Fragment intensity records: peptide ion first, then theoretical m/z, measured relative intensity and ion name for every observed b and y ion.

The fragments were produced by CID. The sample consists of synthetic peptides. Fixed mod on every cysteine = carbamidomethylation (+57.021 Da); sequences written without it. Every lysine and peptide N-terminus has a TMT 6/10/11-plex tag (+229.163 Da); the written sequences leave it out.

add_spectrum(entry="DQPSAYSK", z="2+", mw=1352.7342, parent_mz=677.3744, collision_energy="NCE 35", mz=np.array([881.493, 345.197, 473.256, 463.308, 1009.552, 376.276, 626.371, 784.440, 728.378, 978.473, 657.341, 891.441, 697.408, 570.308, 505.279]), intensity=np.array([100, 52, 43, 27, 25, 17, 16, 10, 9, 9, 7, 7, 6, 4, 1]), assignment=["y6", "b1", "b2", "y2", "y7", "y1", "y3", "y5", "b5", "b7", "b4", "b6", "y4", "b3", "y7(2+)"])

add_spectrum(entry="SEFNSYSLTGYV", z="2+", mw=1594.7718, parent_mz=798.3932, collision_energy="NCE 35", mz=np.array([957.452, 1157.568, 1315.637, 639.335, 707.356, 1258.615, 338.171, 439.219, 593.313, 1044.484, 281.150, 446.245, 552.303, 889.430, 1003.473]), intensity=np.array([100, 83, 61, 50, 50, 44, 39, 33, 22, 22, 11, 11, 11, 6, 6]), assignment=["b6", "b8", "b10", "y6", "b4", "b9", "y3", "y4", "b3", "b7", "y2", "b2", "y5", "y8", "y9"])

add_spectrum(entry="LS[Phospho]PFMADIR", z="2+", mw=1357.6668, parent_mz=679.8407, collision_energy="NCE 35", mz=np.array([1071.478, 288.203, 849.429, 376.692, 343.254, 605.308, 510.253, 754.374, 474.267, 885.414, 1016.427, 1184.562, 607.305, 956.451, 508.717, 403.230, 425.218, 752.376]), intensity=np.array([100, 90, 78, 25, 18, 14, 13, 12, 11, 9, 9, 6, 5, 5, 3, 2, 2, 2]), assignment=["b7", "y2", "y7", "y6(2+)", "b1", "y5", "b2", "b4", "y4", "b5", "y8", "b8", "b3", "b6", "y8(2+)", "y3", "y7(2+)", "y6"])

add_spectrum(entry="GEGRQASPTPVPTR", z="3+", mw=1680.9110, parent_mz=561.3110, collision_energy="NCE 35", mz=np.array([655.357, 633.849, 767.441, 754.407, 569.341, 416.234, 315.182, 458.246, 373.219, 605.823, 175.119, 414.730, 854.473, 379.211, 1053.569, 473.256, 670.388, 925.510, 285.174, 384.224, 472.288, 506.772, 703.883, 287.192, 427.740, 629.357, 915.485, 698.371, 1113.585, 1309.706, 276.167, 828.453]), intensity=np.array([100, 77, 64, 59, 52, 48, 45, 38, 22, 17, 16, 16, 16, 12, 12, 9, 9, 9, 6, 6, 6, 6, 6, 5, 5, 5, 5, 3, 3, 3, 2, 2]), assignment=["b11(2+)", "y12(2+)", "y7", "b13(2+)", "y5", "b2", "b4(2+)", "b7(2+)", "y3", "b10(2+)", "y1", "b6(2+)", "y8", "b5(2+)", "y10", "b3", "y6", "y9", "y5(2+)", "y7(2+)", "y4", "b8(2+)", "b12(2+)", "b1", "y8(2+)", "b4", "b7", "y13(2+)", "b9", "b11", "y2", "b6"])

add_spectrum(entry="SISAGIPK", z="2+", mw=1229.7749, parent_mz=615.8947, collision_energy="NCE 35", mz=np.array([473.328, 758.461, 645.377, 801.503, 643.434, 317.202, 430.286, 517.318, 588.355, 714.471, 914.587, 376.276, 586.413]), intensity=np.array([100, 55, 34, 21, 15, 14, 14, 14, 13, 10, 7, 5, 4]), assignment=["y2", "b6", "b5", "y6", "y4", "b1", "b2", "b3", "b4", "y5", "y7", "y1", "y3"])

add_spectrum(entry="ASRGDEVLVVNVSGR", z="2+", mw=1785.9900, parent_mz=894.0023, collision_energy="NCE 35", mz=np.array([716.389, 1071.616, 685.385, 942.573, 843.505, 845.431, 1243.664, 734.920, 806.946, 544.340, 578.830, 1156.652, 1612.886, 628.364, 1255.721, 778.436, 1057.584, 529.296, 532.284, 631.352, 700.386, 730.421, 1468.832, 743.902, 1186.643, 1369.764, 301.207, 418.241, 472.754, 601.362, 944.500, 319.172, 1555.864]), intensity=np.array([100, 86, 39, 31, 27, 25, 25, 20, 18, 14, 14, 14, 14, 12, 12, 10, 10, 8, 8, 8, 8, 8, 8, 6, 6, 6, 4, 4, 4, 4, 4, 2, 2]), assignment=["b5", "y10", "b11(2+)", "y9", "y8", "b6", "y12", "b12(2+)", "b14(2+)", "b3", "b9(2+)", "b9", "b14", "b10(2+)", "b10", "b13(2+)", "b8", "b8(2+)", "y5", "y6", "y13(2+)", "y7", "b12", "y14(2+)", "y11", "b11", "b1", "y4", "b7(2+)", "b4", "b7", "y3", "b13"])

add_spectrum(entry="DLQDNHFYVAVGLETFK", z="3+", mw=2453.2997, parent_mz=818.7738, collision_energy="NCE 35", mz=np.array([716.857, 766.391, 681.338, 794.901, 923.540, 915.965, 753.434, 624.392, 631.804, 550.272, 966.489, 376.276, 523.344, 1022.608, 851.444, 866.518, 1093.646, 476.738, 433.763, 701.367, 751.926, 547.326, 877.477, 952.469, 377.221, 1192.714, 586.340, 1040.023, 1099.537, 934.991, 1055.562, 1262.600, 1355.777, 345.197, 458.281, 596.861, 678.392, 999.020, 1361.669]), intensity=np.array([100, 61, 57, 54, 53, 47, 40, 27, 26, 20, 20, 19, 19, 18, 16, 16, 14, 11, 10, 10, 10, 8, 8, 8, 7, 7, 6, 6, 4, 3, 3, 3, 3, 2, 2, 2, 2, 2, 1]), assignment=["b10(2+)", "b11(2+)", "b9(2+)", "b12(2+)", "y6", "b14(2+)", "y4", "y3", "b8(2+)", "b7(2+)", "b15(2+)", "y1", "y2", "y7", "b13(2+)", "y5", "y8", "b6(2+)", "y5(2+)", "b4", "y11(2+)", "y8(2+)", "y13(2+)", "b6", "y4(2+)", "y9", "b3", "b16(2+)", "b7", "y14(2+)", "y16(2+)", "b8", "y10", "b1", "b2", "y9(2+)", "y10(2+)", "y15(2+)", "b9"])

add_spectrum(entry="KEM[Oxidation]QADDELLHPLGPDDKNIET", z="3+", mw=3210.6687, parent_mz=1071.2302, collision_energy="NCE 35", mz=np.array([1427.758, 892.966, 824.437, 767.895, 714.383, 1217.621, 833.493, 1018.031, 1026.545, 960.517, 948.520, 1132.585, 1160.600, 1190.099, 782.912, 1647.866, 1292.656, 711.353, 998.035, 1330.705, 1177.629, 646.831, 895.996, 589.318, 587.428, 863.506, 716.471, 991.565, 1564.817, 1784.925, 839.454, 1421.698, 1534.782, 665.856, 941.493, 1111.063, 1175.092, 1248.610, 1546.812, 1677.901, 532.277, 609.314, 1368.728]), intensity=np.array([100, 76, 57, 40, 31, 31, 26, 25, 24, 21, 20, 17, 16, 16, 14, 14, 13, 12, 12, 11, 10, 8, 8, 7, 6, 6, 5, 5, 5, 5, 4, 4, 4, 3, 3, 2, 2, 2, 2, 2, 1, 1, 1]), assignment=["y11", "b11(2+)", "b10(2+)", "b9(2+)", "y11(2+)", "y9", "y5", "y16(2+)", "b14(2+)", "y15(2+)", "y6", "b16(2+)", "y8", "b17(2+)", "y12(2+)", "b10", "b7", "b8(2+)", "b13(2+)", "y10", "b6", "b7(2+)", "y14(2+)", "b6(2+)", "b1", "b3", "b2", "b4", "y12", "b11", "y13(2+)", "b8", "b9", "y10(2+)", "b12(2+)", "y18(2+)", "y19(2+)", "y20(2+)", "b21(2+)", "y13", "y7(2+)", "y9(2+)", "b18(2+)"])

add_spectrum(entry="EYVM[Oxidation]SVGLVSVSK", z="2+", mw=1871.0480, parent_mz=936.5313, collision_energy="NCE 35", mz=np.array([918.582, 649.408, 376.276, 463.308, 621.345, 748.477, 522.276, 768.380, 1104.683, 359.213, 855.412, 861.561, 1124.586, 1223.654, 562.376, 954.480, 1017.651, 675.897, 757.429, 1011.502, 1251.718, 1310.686, 1513.850, 1496.787]), intensity=np.array([100, 67, 39, 39, 39, 39, 28, 28, 28, 22, 22, 22, 22, 22, 17, 17, 17, 11, 11, 11, 11, 11, 11, 6]), assignment=["y7", "y4", "y1", "y2", "b3", "y5", "b2", "b4", "y9", "b1", "b5", "y6", "b8", "b9", "y3", "b6", "y8", "y11(2+)", "y12(2+)", "b7", "y10", "b10", "y12", "b12"])

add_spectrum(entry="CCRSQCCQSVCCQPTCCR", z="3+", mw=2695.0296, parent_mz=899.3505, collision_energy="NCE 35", mz=np.array([1002.385, 693.281, 1141.401, 858.341, 778.325, 728.283, 821.339, 981.370, 938.356, 1261.466, 1240.469, 685.275, 808.299, 596.228, 621.246, 1327.501, 888.314, 495.180, 793.365, 1101.436, 353.670, 461.215, 550.232, 664.254, 921.423, 1050.912, 1241.484, 1369.543, 1555.644, 335.150, 571.204, 706.333, 1073.910, 1081.454, 1153.925, 1181.451, 390.201, 397.186, 541.231, 1456.575, 1615.590, 491.189, 952.343, 1455.560, 1990.712]), intensity=np.array([100, 74, 56, 54, 46, 40, 39, 35, 25, 23, 21, 18, 14, 12, 12, 12, 11, 9, 9, 9, 7, 7, 7, 7, 7, 7, 7, 7, 7, 5, 5, 5, 5, 5, 5, 5, 4, 4, 4, 4, 4, 2, 2, 2, 2]), assignment=["b13(2+)", "y5", "y8", "b11(2+)", "b10(2+)", "y11(2+)", "y6", "y7", "b12(2+)", "b17(2+)", "y9", "b8(2+)", "y12(2+)", "y4", "b7(2+)", "y10", "y13(2+)", "y3", "b4", "b15(2+)", "b3(2+)", "b5(2+)", "b2", "y10(2+)", "b5", "b14(2+)", "b7", "b8", "b10", "y2", "y8(2+)", "b3", "y16(2+)", "b6", "y17(2+)", "b16(2+)", "b1", "b4(2+)", "b6(2+)", "b9", "y12", "y7(2+)", "y14(2+)", "y11", "y15"])

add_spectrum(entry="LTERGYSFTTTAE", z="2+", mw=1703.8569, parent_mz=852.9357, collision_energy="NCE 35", mz=np.array([779.409, 743.891, 729.446, 693.367, 573.345, 592.319, 1183.631, 642.843, 949.530, 1132.527, 1362.617, 786.467, 681.812, 756.341, 1036.562, 1284.679, 343.254, 522.241, 444.302, 518.785, 669.309, 919.404, 1261.570, 1385.726, 475.269, 631.288, 1486.774]), intensity=np.array([100, 42, 36, 24, 14, 12, 11, 9, 8, 8, 8, 6, 5, 5, 5, 5, 4, 4, 3, 3, 3, 3, 3, 3, 2, 2, 1]), assignment=["b12(2+)", "b11(2+)", "b4", "b10(2+)", "b3", "b8(2+)", "b8", "b9(2+)", "b6", "y10", "y12", "b5", "y12(2+)", "y7", "b7", "b9", "b1", "y5", "b2", "b7(2+)", "y6", "y8", "y11", "b10", "b6(2+)", "y11(2+)", "b11"])